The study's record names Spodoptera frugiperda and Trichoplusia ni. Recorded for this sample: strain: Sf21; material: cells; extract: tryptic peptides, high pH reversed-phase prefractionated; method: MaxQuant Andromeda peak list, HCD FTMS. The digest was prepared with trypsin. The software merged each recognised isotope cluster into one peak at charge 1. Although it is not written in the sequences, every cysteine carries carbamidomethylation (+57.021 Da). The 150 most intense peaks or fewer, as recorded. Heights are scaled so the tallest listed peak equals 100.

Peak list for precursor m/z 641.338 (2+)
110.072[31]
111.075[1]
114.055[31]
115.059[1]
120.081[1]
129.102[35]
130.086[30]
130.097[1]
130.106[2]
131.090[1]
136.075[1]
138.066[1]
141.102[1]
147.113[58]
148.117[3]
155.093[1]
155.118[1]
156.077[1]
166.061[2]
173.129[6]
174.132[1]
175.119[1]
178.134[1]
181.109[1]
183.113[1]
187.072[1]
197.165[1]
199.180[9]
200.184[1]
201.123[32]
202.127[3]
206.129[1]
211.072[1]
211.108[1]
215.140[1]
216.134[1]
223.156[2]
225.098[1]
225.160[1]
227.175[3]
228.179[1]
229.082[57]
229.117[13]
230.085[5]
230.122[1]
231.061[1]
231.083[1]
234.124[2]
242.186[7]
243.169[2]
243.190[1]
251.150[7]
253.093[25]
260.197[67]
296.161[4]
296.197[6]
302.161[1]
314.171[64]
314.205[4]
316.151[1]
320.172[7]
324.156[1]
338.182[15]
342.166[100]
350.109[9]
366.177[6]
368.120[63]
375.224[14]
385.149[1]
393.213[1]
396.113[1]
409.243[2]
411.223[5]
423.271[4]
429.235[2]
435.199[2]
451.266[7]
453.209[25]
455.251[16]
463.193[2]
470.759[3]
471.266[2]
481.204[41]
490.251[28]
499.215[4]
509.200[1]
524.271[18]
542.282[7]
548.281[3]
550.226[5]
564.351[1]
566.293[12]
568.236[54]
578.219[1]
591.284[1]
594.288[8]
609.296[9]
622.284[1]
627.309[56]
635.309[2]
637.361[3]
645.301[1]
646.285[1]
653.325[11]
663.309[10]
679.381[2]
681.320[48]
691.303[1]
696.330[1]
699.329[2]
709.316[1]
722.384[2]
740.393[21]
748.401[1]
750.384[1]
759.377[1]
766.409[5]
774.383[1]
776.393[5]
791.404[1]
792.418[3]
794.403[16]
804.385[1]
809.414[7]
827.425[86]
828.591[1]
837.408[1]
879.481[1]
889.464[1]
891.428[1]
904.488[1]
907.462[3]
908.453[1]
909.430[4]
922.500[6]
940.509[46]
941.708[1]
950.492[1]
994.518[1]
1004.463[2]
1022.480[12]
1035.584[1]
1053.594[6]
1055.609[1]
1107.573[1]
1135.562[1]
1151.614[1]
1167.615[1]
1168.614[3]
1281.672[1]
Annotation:
147.113	y1 +K
260.197	y2 +I
375.224	y3 +D
490.251	y4 +D
627.309	y5 +H
740.393	y6 +I
827.425	y7 +S
940.509	y8 +L
470.759	y8²⁺
1053.594	y9 +L
1168.614	y10 +D
114.055	b1 +(+42.01)-A
229.082	b2 +D
342.166	b3 +L
455.251	b4 +L
542.282	b5 +S
792.418	b7 +IH
1022.480	b9 +DD
1135.562	b10 +I
129.102	y1-H2O
130.086	y1-NH3
242.186	y2-H2O
243.169	y2-NH3
609.296	y5-H2O
722.384	y6-H2O
809.414	y7-H2O
922.500	y8-H2O
1035.584	y9-H2O
211.072	b2-H2O
324.156	b3-H2O
524.271	b5-H2O
637.361	b6-H2O
1004.463	b9-H2O
314.171	a3
1107.573	a10
1281.672	precursor
173.129	internal LS-CO
183.113	internal LS-H2O
199.180	internal LL-CO
201.123	internal LS
223.156	internal IH-CO
225.098	internal HD-CO
227.175	internal LL
229.117	internal DL
231.061	internal DD
251.150	internal IH
253.093	internal HD
296.197	internal LLS-H2O
314.205	internal LLS
320.172	internal SIH-H2O
338.182	internal SIH
366.177	internal IHD
368.120	internal HDD
429.235	internal DLLS
451.266	internal LSIH
453.209	internal SIHD
481.204	internal IHDD
110.072	imm H
111.075	imm H+i
115.059	b1+i
130.106	y1-H2O+i
131.090	y1-NH3+i
148.117	y1+i
174.132	internal LS-CO+i
200.184	internal LL-CO+i
202.127	internal LS+i
228.179	internal LL+i
230.085	b2+i
230.122	internal DL+i
243.190	y2-H2O+i
Sequence: (+42.01)-ADLLSIHDDIK
Confidence in the match: very high, 99%
Modifications: acetylation on the N-terminus; Monoisotopic mass: 1280.6612 Da; Backbone bonds with an ion: 10 of 10; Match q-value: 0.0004; Protein's organism: Spodoptera frugiperda; Order not fixed by the main ion series: none